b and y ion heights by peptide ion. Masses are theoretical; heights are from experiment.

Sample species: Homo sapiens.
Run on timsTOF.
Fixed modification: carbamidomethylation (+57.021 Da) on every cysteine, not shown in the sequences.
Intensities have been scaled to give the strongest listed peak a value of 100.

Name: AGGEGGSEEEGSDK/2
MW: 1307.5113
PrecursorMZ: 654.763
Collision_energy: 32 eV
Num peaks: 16
315.130 53 b4
349.172 100 y3
372.151 59 b5
406.193 56 y4
429.173 55 b6
535.236 92 y5
664.278 60 y6
774.290 57 b9
793.321 26 y7
880.353 71 y8
903.333 66 b10
937.375 62 y9
994.396 94 y10
1123.439 99 y11
1162.413 59 b13
1180.460 61 y12

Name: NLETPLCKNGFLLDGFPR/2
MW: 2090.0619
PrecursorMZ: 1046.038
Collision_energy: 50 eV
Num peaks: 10
228.134 100 b2
272.172 97 y2
357.177 68 b3
458.225 91 b4
476.262 89 y4
555.277 79 b5
668.361 51 b6
956.487 65 b8
964.525 76 y8
1021.547 73 y9

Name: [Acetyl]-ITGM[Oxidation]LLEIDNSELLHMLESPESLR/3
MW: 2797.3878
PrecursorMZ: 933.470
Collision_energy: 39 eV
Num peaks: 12
375.235 55 y3
599.798 64 y10²⁺
601.330 25 y5
656.340 100 y11²⁺
688.362 32 y6
816.417 83 b7
817.405 89 y7
877.941 75 y15²⁺
930.489 33 y8
1056.518 54 y18²⁺
1061.530 63 y9
1113.060 81 y19²⁺

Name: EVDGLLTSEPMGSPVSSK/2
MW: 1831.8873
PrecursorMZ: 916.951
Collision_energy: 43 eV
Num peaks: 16
321.177 50 y3
344.145 55 b3
401.167 25 b4
514.251 54 b5
517.298 35 y5
604.330 30 y6
627.335 30 b6
661.352 31 y7
728.383 57 b7
792.392 30 y8
889.445 100 y9
944.457 69 b9
1018.487 19 y10
1105.519 31 y11
1206.567 16 y12
1319.651 11 y13

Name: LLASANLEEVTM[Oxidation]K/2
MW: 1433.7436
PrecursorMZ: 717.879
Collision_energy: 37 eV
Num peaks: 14
298.213 61 b3
385.245 96 b4
395.196 52 y3
494.264 33 y4
570.325 43 b6
623.307 100 y5
752.349 41 y6
812.451 66 b8
865.434 34 y7
941.494 31 b9
979.477 62 y8
1050.514 91 y9
1137.546 52 y10
1208.583 78 y11

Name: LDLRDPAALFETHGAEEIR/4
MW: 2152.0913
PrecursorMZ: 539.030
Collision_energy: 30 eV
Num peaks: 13
288.203 26 y2
546.288 26 y4
594.786 82 y10²⁺
613.330 43 b5
617.325 100 y5
674.347 92 y6
686.846 48 y12²⁺
710.383 30 b6
781.420 66 b7
811.406 61 y7
852.457 89 b8
912.453 61 y8
1112.610 12 b10

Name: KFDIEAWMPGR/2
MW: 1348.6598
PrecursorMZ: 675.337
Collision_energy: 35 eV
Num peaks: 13
276.171 66 b2
391.198 29 b3
460.234 33 y4
504.282 91 b4
646.313 64 y5
704.361 95 b6
717.350 100 y6
846.393 25 y7
890.441 22 b7
959.477 11 y8
1021.481 84 b8
1074.504 32 y9
1221.572 62 y10

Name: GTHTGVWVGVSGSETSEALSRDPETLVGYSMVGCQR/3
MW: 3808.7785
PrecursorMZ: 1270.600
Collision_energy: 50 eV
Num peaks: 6
553.273 100 b6
739.352 28 b7
838.421 35 b8
895.442 8 b9
928.445 57 b19²⁺
994.510 41 b10

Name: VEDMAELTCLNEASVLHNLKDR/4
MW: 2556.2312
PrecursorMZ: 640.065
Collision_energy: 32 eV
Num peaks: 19
344.145 72 b3
418.241 98 y3
475.186 52 b4
541.309 90 y9²⁺
546.223 30 b5
576.828 73 y10²⁺
645.368 60 y5
675.265 48 b6
698.371 93 y12²⁺
754.913 57 y13²⁺
782.427 50 y6
788.349 100 b7
834.928 52 y14²⁺
885.452 71 y15²⁺
895.511 44 y7
994.579 19 y8
1006.515 40 y17²⁺
1042.034 47 y18²⁺
1081.611 49 y9

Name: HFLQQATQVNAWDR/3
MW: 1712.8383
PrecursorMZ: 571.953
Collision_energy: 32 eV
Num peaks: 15
285.135 32 b2
398.219 12 b3
476.225 66 y3
495.244 39 y8²⁺
526.277 100 b4
527.277 31 b9²⁺
547.262 45 y4
594.791 54 y10²⁺
654.336 38 b5
661.305 63 y5
725.373 48 b6
760.374 75 y6
888.432 50 y7
989.480 31 y8
1060.517 38 y9

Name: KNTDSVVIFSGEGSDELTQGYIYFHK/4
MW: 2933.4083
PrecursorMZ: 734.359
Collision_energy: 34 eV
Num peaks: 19
429.240 39 b8²⁺
431.240 34 y3
546.252 43 b5
594.303 17 y4
645.320 38 b6
744.389 100 b7
757.370 19 y12²⁺
800.886 25 y13²⁺
829.396 61 y14²⁺
857.473 20 b8
870.451 38 y6
893.918 5 y15²⁺
922.429 51 y16²⁺
927.472 38 y7
965.945 37 y17²⁺
1039.479 39 y18²⁺
1091.573 15 b10
1096.021 31 y19²⁺
1156.579 47 y9

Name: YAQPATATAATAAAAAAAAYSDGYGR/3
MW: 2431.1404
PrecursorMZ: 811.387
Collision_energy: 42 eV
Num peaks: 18
363.166 29 b3
452.225 52 y4
460.219 27 b4
567.252 15 y5
632.304 44 b6
654.284 43 y6
703.341 68 b7
804.389 21 b8
817.348 100 y7
888.385 40 y8
946.463 56 b10
959.422 58 y9
986.972 17 y22²⁺
1030.459 28 y10
1101.496 42 y11
1118.548 23 b12
1172.533 32 y12
1243.570 26 y13

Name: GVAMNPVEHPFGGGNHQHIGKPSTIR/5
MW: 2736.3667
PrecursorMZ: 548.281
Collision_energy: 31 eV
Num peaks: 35
228.134 13 b3
287.171 2 y5²⁺
288.203 9 y2
351.219 15 y6²⁺
389.251 8 y3
436.272 10 y8²⁺
473.218 3 b5
476.283 15 y4
504.801 17 y9²⁺
568.830 21 y10²⁺
570.270 2 b6
573.336 79 y5
637.360 22 y11²⁺
675.817 12 b14²⁺
694.381 15 y12²⁺
701.430 22 y6
722.892 7 y13²⁺
751.403 10 y14²⁺
758.452 100 y7
779.914 35 y15²⁺
798.381 9 b8
801.368 7 b16²⁺
853.448 32 y16²⁺
871.536 24 y8
901.974 56 y17²⁺
970.504 11 y18²⁺
1008.595 24 y9
1032.493 11 b10
1035.025 5 y19²⁺
1084.559 9 y20²⁺
1131.553 5 b22²⁺
1133.085 5 y21²⁺
1136.653 9 y10
1273.712 5 y11
1444.777 7 y13

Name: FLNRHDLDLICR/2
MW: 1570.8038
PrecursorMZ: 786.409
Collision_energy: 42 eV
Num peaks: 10
335.150 48 y2
448.234 100 y3
531.304 52 b4
561.318 67 y4
668.363 24 b5
783.390 36 b6
789.429 78 y6
1011.501 33 b8
1041.515 56 y8
1124.585 18 b9